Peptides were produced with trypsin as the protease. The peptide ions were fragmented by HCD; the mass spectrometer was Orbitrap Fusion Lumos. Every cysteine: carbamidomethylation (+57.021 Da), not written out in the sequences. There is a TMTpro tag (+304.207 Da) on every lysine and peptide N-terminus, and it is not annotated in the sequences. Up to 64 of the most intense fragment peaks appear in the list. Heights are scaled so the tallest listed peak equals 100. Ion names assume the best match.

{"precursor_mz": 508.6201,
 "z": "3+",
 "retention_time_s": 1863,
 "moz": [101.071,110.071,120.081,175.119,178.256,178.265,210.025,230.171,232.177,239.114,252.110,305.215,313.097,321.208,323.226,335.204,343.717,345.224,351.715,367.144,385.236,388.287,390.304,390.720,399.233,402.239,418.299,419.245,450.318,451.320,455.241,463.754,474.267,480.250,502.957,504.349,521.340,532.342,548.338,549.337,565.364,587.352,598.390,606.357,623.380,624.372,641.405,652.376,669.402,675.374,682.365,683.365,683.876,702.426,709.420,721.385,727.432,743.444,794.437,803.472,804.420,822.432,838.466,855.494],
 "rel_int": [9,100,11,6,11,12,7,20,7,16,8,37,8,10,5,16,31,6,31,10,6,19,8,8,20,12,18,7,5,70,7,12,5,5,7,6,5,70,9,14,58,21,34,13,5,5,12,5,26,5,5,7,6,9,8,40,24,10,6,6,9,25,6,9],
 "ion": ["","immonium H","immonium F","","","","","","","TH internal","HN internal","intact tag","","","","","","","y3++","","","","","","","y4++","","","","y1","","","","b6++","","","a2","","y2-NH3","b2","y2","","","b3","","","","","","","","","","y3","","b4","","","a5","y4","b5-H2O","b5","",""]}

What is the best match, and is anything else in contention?
PFGN(deam)THNK 0.99